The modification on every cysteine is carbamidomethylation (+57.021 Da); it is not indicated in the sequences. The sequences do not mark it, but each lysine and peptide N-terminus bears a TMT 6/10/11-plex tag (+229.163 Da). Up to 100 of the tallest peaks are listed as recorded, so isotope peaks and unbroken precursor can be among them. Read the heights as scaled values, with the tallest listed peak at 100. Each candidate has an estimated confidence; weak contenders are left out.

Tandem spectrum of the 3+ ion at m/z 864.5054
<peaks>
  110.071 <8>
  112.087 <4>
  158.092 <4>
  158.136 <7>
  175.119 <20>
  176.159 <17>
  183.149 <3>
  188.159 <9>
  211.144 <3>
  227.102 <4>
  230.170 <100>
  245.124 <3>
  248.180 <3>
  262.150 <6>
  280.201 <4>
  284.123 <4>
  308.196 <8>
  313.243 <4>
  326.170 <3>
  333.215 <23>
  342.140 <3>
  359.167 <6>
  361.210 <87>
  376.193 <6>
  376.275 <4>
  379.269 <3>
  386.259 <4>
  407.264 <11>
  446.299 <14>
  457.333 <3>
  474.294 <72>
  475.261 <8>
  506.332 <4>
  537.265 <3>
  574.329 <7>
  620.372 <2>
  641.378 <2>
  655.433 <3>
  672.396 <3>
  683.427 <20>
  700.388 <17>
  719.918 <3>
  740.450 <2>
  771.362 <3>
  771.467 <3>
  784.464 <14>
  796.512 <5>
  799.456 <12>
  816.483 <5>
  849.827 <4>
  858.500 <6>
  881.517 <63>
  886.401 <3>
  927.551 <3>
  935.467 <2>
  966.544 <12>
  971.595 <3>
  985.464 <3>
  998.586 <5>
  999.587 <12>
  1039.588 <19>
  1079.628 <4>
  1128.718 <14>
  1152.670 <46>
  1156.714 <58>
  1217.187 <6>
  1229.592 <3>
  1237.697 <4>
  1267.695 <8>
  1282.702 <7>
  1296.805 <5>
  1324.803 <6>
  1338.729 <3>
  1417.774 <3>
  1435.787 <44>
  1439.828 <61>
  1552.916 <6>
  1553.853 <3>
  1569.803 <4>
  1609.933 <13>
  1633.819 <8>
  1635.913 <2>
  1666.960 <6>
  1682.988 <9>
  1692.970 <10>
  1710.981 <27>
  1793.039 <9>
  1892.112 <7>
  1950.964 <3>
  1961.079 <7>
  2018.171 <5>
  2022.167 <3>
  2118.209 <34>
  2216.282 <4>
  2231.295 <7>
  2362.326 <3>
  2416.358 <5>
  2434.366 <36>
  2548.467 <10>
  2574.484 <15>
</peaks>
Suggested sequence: MLPEVKPADLGTPPIVVNSR
P(correct): 0.99
Mods: only the fixed ones; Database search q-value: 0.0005; Source protein: Tudor domain-containing protein (NEMVEDRAFT_v1g248415, A7T0X8); Neutral mass: 2590.494 Da; Order not fixed by the main ion series: P3-E4, P14-I15
Fragment ions: y1 175.12 | y2 262.15 | y3 376.19 | y4 475.26 | y5 574.33 | y7 784.46 | y8 881.52 | y10 1039.59 | y11 1152.67 | y12 1267.70 | y13 1338.73 | y14 1435.79 | y15 1793.04 | y16 1892.11 | y18 2118.21 | y19 2231.30 | b1 361.21 | b2 474.29 | b4 700.39 | b5 799.46 | b6 1156.71 | b8 1324.80 | b9 1439.83 | b10 1552.92 | b11 1609.93 | b12 1710.98 | b15 2018.17 | y1-NH3 158.09 | y2-NH3 245.12 | y3-NH3 359.17 | y14-H2O 1417.77 | b12-H2O 1692.97 | a1 333.22 | a2 446.30 | a4 672.40 | a6 1128.72 | a8 1296.81 | a12 1682.99 | parent-H2O³⁺ 858.50 | int. LP-CO 183.15 | int. LP 211.14 | int. PE 227.10 | int. PAD 284.12 | int. PPI 308.20 | int. PEV 326.17 | int. PPIV 407.26 | int. VK 457.33 | int. PPIVV 506.33 | int. PPIVVN 620.37 | int. KPAD 641.38 | int. PEVK 683.43 | R-NH3 immonium 112.09 | cleaved tag 230.17

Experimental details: organism=Nematostella vectensis. Proteins were cut into peptides with trypsin. The mass spectrometer used for acquisition was Q Exactive.